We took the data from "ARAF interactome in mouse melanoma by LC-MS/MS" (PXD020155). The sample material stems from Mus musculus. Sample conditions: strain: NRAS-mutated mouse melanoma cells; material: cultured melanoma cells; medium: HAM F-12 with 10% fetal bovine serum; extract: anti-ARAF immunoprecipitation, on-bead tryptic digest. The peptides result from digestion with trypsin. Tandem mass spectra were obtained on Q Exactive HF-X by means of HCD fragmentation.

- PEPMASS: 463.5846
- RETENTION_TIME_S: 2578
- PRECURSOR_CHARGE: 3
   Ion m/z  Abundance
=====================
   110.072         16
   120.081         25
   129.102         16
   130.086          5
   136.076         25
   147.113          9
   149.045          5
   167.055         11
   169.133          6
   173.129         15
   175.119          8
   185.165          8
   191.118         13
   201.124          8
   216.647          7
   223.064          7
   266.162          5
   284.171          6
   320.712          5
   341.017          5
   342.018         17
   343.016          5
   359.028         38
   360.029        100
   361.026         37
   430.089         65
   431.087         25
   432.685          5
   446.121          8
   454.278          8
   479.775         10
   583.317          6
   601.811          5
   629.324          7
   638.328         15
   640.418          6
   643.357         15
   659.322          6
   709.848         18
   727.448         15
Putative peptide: LMRLEYEGLHK
Confidence in the match: very strong, 99%
Calculated monoisotopic mass: 1387.7282 Da
Explained intensity: 23%
Bond coverage: 7 of 10
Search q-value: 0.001
Source protein: E3 ubiquitin-protein ligase MYCBP2 (Mycbp2, Q7TPH6)
Residues: 4577-4587
Measured neutral mass: 1387.732 Da
Peptide ends: one end was not made by the enzyme
Annotation: [(110.072, "Imm-H"), (129.102, "y1-H2O"), (130.086, "y1-NH3"), (136.076, "Imm-Y"), (147.113, "y1"), (201.124, "b3++"), (266.162, "y2-H2O"), (284.171, "y2"), (454.278, "y4"), (583.317, "y5"), (629.324, "y10-H2O++"), (638.328, "y10++"), (643.357, "b5")]